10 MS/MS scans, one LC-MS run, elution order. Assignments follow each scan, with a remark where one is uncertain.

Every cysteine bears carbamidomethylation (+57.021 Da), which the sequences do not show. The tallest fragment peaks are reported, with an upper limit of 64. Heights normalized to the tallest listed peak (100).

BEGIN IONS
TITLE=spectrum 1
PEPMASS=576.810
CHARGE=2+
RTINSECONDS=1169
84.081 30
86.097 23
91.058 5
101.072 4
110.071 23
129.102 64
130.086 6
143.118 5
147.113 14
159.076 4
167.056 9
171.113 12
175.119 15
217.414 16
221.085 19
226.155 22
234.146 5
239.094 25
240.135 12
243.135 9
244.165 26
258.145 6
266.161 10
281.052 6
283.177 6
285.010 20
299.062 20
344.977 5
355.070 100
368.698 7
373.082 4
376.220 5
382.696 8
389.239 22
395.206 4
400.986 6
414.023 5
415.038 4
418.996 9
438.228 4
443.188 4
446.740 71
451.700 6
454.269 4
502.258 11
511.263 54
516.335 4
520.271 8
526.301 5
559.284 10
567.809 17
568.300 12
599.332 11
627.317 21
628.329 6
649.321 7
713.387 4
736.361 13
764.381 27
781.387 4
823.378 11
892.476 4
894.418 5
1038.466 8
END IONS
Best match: [Acetyl]-RSQNVHKEL
P(correct): 65%
Peaks accounted for:
mz,ion
389.24,y3
526.30,y4
627.32,b5
764.38,b6
382.70,b6++
892.48,b7
446.74,b7++
511.26,b8++
243.14,y2-H2O
438.23,b7-NH3++
502.26,b8-H2O++
567.81,precursor-H2O++
568.30,precursor-NH3++
395.21,internal-HKE
84.08,Imm-K-NH3
86.10,Imm-L/I
101.07,Imm-Q
110.07,Imm-H

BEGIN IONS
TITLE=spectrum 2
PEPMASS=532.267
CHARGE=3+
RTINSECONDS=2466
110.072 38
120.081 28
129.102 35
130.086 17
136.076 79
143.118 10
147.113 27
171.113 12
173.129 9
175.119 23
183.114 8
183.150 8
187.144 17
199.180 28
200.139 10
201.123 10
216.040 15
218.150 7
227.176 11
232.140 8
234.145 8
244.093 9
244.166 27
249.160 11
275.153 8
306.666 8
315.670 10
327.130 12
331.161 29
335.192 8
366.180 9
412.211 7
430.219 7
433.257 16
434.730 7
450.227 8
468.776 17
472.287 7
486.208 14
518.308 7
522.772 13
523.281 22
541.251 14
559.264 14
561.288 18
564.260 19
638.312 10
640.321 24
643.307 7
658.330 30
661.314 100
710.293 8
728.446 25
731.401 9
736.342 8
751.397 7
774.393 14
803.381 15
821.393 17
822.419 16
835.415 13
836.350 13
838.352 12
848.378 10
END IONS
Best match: [Acetyl]-LHHEVYLPNDTSK
P(correct): 80%
Peaks accounted for:
mz,ion
147.11,y1
234.15,y2
335.19,y3
564.26,y5
661.31,y6
331.16,y6++
774.39,y7
430.22,b3
559.26,b4
658.33,b5
821.39,b6
129.10,y1-H2O
130.09,y1-NH3
643.31,y6-H2O
275.15,b2-H2O
412.21,b3-H2O
541.25,b4-H2O
640.32,b5-H2O
803.38,b6-H2O
327.13,internal-PND
110.07,Imm-H
136.08,Imm-Y

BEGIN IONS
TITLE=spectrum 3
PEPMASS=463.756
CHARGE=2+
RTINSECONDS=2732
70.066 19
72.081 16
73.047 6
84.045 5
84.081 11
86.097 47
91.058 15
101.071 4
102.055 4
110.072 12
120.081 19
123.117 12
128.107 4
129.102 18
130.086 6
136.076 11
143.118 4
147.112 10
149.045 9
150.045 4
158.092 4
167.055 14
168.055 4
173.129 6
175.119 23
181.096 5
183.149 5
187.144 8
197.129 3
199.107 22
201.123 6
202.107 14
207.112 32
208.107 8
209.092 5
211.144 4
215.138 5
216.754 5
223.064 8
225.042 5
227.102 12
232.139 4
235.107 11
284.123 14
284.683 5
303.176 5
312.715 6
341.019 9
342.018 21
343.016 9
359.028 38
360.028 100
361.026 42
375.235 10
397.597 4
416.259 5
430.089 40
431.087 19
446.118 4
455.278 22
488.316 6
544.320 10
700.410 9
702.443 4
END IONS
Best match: [Delta:H(2)C(2)]-EAGVQIAGR
P(correct): 60%
Peaks accounted for:
mz,ion
175.12,y1
232.14,y2
303.18,y3
416.26,y4
544.32,y5
700.41,y7
227.10,b2
284.12,b3
158.09,y1-NH3
209.09,b2-H2O
199.11,a2
72.08,Imm-V
84.05,Imm-E-H2O
86.10,Imm-L/I
101.07,Imm-Q
102.06,Imm-E

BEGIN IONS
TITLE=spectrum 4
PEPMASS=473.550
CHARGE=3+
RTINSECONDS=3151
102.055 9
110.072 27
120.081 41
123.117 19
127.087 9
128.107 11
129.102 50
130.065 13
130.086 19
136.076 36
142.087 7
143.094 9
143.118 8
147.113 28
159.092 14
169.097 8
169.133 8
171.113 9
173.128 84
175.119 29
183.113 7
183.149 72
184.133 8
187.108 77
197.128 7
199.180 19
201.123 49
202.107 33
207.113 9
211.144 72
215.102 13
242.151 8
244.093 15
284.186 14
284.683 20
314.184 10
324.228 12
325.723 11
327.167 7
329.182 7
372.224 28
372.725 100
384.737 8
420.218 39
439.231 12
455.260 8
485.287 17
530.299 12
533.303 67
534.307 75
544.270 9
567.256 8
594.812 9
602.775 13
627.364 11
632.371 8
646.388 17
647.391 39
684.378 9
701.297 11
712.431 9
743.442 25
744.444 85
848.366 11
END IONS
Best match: DVAGDIFHQ[Deamidated]QCK
P(correct): 40%
Could also be: DVAGDIFHQQ[Deamidated]CK (35%)
Localization is not certain.
Peaks accounted for (first sequence):
mz,ion
147.11,y1
701.30,y5
848.37,y6
567.26,y9++
602.78,y10++
215.10,b2
129.10,y1-H2O
130.09,y1-NH3
187.11,a2
110.07,Imm-H
120.08,Imm-F

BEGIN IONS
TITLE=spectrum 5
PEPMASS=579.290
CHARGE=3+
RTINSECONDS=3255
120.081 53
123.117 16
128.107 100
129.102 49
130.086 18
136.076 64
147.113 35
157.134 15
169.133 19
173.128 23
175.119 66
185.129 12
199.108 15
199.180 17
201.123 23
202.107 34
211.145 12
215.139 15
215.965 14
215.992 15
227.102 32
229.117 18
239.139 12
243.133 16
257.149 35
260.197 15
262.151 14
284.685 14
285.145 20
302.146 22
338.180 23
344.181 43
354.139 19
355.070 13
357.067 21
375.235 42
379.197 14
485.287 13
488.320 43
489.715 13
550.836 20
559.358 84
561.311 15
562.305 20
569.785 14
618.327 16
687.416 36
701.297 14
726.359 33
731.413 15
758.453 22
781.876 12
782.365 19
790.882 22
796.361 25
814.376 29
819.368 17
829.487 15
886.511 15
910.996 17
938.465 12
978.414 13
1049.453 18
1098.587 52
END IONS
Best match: [Acetyl]-LESEHPDQAQAILSR
P(correct): 85%
Peaks accounted for:
mz,ion
175.12,y1
262.15,y2
375.24,y3
488.32,y4
559.36,y5
687.42,y6
758.45,y7
886.51,y8
1098.59,y10
618.33,y11++
726.36,y13++
790.88,y14++
285.15,b2
978.41,b8
489.72,b8++
1049.45,b9
781.88,y14-H2O++
782.37,y14-NH3++
128.11,a1
257.15,a2
344.18,a3
157.13,internal-AI-CO
173.13,internal-LS-CO
185.13,internal-AI
201.12,internal-LS
354.14,internal-SEH

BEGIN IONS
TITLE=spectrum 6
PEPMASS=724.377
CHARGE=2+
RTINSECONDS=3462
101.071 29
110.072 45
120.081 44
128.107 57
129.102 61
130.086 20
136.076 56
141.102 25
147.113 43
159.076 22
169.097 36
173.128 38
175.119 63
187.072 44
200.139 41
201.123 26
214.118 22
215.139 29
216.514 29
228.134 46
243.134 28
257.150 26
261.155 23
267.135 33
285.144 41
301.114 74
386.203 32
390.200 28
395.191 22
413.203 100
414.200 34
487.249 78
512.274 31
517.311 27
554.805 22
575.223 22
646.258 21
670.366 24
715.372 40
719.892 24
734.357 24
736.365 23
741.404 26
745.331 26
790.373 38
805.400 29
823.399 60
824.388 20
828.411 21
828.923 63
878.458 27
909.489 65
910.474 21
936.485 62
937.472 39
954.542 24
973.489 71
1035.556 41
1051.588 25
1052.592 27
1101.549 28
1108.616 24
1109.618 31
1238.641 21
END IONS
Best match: [Acetyl]-LEQVLSSMKENK
P(correct): 70%
Peaks accounted for:
mz,ion
147.11,y1
261.16,y2
390.20,y3
736.37,y6
823.40,y7
936.49,y8
1035.56,y9
285.14,b2
413.20,b3
512.27,b4
129.10,y1-H2O
130.09,y1-NH3
805.40,y7-H2O
267.14,b2-H2O
395.19,b3-H2O
128.11,a1
257.15,a2
715.37,precursor-H2O++
101.07,Imm-Q

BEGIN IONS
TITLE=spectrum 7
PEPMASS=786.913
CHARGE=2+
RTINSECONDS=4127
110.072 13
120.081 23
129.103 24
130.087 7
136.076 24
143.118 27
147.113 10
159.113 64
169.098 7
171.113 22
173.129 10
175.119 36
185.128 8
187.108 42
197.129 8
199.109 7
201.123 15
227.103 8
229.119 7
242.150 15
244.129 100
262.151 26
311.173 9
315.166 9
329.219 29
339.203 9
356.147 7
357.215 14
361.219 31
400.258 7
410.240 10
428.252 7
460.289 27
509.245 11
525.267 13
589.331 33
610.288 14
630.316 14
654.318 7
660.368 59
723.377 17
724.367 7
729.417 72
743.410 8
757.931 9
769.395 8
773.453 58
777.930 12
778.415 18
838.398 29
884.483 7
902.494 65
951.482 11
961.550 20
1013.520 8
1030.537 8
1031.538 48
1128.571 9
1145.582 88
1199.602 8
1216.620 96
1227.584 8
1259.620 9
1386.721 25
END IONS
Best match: SVGLANQ[Deamidated]ELAEVVSR
P(correct): 95%
Could also be: SVGLAN[Deamidated]QELAEVVSR (5%)
Localization is not certain.
Peaks accounted for (first sequence):
mz,ion
175.12,y1
262.15,y2
361.22,y3
460.29,y4
589.33,y5
660.37,y6
773.45,y7
902.49,y8
1031.54,y9
1145.58,y10
1216.62,y11
1386.72,y13
187.11,b2
244.13,b3
357.22,b4
428.25,b5
884.48,y8-H2O
1013.52,y9-H2O
1199.60,y11-NH3
169.10,b2-H2O
339.20,b4-H2O
410.24,b5-H2O
525.27,b6-NH3
159.11,a2
329.22,a4
400.26,a5
143.12,internal-GL-CO
171.11,internal-GL
185.13,internal-LA
201.12,internal-EV-CO
229.12,internal-EV
242.15,internal-GLA

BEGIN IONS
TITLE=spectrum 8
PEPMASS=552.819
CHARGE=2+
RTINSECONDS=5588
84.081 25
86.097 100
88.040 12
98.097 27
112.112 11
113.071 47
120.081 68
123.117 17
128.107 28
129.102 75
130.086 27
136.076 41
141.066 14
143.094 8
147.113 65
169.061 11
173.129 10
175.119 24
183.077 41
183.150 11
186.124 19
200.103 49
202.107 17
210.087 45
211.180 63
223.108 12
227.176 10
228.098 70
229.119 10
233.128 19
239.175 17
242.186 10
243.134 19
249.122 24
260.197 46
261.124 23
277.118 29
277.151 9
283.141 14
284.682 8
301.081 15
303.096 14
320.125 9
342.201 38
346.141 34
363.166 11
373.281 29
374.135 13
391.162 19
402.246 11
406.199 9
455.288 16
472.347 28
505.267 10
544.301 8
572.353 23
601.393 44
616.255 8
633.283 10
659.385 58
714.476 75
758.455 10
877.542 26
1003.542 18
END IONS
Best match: [Delta:H(2)C(2)]-NSYLEVLLK
P(correct): 85%
Peaks accounted for:
mz,ion
147.11,y1
260.20,y2
373.28,y3
472.35,y4
601.39,y5
714.48,y6
877.54,y7
141.07,b1
228.10,b2
391.16,b3
633.28,b5
129.10,y1-H2O
130.09,y1-NH3
242.19,y2-H2O
210.09,b2-H2O
374.14,b3-NH3
113.07,a1
200.10,a2
363.17,a3
544.30,precursor-NH3++
227.18,internal-LL
229.12,internal-EV
243.13,internal-LE
342.20,internal-LEV
406.20,internal-YLE
455.29,internal-LEVL
505.27,internal-YLEV
84.08,Imm-K-NH3
86.10,Imm-L/I
136.08,Imm-Y

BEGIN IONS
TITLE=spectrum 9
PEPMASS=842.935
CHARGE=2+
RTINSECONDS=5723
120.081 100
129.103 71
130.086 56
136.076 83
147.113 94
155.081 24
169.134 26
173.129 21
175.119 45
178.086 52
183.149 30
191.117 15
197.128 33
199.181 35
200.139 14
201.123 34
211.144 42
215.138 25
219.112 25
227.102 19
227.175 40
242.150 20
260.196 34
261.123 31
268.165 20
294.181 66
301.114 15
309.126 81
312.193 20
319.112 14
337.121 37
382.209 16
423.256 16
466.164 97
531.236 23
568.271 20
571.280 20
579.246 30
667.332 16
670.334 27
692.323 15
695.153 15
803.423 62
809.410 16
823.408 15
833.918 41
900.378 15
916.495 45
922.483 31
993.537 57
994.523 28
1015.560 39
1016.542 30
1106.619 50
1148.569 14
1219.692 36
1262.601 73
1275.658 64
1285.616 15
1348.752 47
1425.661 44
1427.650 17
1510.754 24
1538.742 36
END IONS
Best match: [Acetyl]-YMELLALRDDYIK
P(correct): 75%
Peaks accounted for:
mz,ion
147.11,y1
260.20,y2
423.26,y3
809.41,y6
922.48,y7
993.54,y8
1106.62,y9
1219.69,y10
1348.75,y11
337.12,b2
466.16,b3
579.25,b4
692.32,b5
1262.60,b10
1425.66,b11
1538.74,b12
129.10,y1-H2O
130.09,y1-NH3
319.11,b2-H2O
178.09,a1
309.13,a2
1510.75,a12
833.92,precursor-H2O++
199.18,internal-LL-CO
227.18,internal-LL
136.08,Imm-Y

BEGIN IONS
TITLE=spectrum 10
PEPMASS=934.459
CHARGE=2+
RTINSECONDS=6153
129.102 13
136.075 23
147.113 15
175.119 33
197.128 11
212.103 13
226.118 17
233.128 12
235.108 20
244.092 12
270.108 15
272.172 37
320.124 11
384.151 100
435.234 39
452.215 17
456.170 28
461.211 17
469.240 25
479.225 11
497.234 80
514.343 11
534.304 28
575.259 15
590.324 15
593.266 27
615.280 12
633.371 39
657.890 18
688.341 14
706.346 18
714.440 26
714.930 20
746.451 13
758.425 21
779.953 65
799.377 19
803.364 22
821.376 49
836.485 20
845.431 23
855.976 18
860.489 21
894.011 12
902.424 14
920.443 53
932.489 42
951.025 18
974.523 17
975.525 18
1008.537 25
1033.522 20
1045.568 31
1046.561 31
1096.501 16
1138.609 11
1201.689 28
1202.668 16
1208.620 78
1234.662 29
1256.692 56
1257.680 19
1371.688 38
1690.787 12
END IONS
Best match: [Delta:H(2)C(2)]-GGENIYPAELEDFFLK
P(correct): 35%
Peaks accounted for:
mz,ion
147.11,y1
1208.62,y10
1371.69,y11
270.11,b3
384.15,b4
497.23,b5
129.10,y1-H2O
479.23,b5-H2O
469.24,a5
136.08,Imm-Y

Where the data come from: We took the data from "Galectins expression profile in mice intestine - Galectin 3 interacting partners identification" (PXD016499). Taxon: Mus musculus. Experimental condition: strain: C57BL/6; material: jejunum enterocytes. Digest: trypsin. The method of fragmentation was HCD.